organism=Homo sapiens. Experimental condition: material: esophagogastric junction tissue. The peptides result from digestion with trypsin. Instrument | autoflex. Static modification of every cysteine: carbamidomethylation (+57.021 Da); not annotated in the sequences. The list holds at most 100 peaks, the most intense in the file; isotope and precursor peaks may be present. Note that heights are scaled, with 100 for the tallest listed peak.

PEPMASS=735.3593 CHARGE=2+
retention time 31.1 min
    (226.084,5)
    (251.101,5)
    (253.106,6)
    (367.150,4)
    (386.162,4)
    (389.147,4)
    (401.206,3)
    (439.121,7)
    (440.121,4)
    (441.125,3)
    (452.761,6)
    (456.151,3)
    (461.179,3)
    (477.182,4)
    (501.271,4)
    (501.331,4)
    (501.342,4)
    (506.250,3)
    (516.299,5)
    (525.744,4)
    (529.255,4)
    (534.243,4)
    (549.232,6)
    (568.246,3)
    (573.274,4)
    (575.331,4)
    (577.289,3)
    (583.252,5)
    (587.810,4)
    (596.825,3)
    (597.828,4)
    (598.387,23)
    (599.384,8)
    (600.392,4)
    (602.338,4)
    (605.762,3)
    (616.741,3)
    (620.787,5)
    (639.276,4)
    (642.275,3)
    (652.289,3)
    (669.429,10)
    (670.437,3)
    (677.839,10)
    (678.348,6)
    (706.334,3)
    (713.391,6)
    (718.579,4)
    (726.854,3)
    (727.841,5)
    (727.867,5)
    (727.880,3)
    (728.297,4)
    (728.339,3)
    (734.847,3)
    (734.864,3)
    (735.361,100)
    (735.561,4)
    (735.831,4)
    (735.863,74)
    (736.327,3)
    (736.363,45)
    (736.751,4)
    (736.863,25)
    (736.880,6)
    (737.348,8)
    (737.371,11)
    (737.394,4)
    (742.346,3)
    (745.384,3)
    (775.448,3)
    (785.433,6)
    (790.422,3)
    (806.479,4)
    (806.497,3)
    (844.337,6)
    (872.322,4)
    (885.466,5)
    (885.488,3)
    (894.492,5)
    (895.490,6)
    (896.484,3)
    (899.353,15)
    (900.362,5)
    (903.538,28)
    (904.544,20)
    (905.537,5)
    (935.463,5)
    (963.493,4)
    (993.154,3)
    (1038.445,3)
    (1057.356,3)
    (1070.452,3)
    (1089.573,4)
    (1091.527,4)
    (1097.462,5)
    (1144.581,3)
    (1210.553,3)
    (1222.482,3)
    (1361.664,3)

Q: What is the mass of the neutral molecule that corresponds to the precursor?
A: With 1.00728 as the proton mass, (m/z − 1.00728) × 2 = 1468.704 Da.

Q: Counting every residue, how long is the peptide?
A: Number of residues: 13.

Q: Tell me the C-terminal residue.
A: K, that is, lysine.

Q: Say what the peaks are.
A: a2 at 251.101; b3 at 439.121; b3 M+1 at 440.121; y5 at 501.342; y10++ at 516.299; b10++ at 549.232; y11-NH3++ at 587.810; y6 at 598.387; b11++ at 605.762; y7 at 669.429; y7 M+1 at 670.437; y12++ at 677.839; prec-NH3++ at 726.854; prec++ at 735.361; prec++ M+1 at 735.863; prec++ M+2 at 736.363; prec++ M+3 at 736.863; y8 at 806.497; a7 at 844.337; b7 at 872.322; y9 at 903.538; y9 M+1 at 904.544; b10 at 1097.462; b11 at 1210.553

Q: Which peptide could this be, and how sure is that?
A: DYCQPHAPGALLK - very strong

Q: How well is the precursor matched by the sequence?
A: The calculated m/z equals 735.3639; accordingly, the error equals -6.3 ppm.

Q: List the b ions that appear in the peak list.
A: b3, b7, b10 and b11.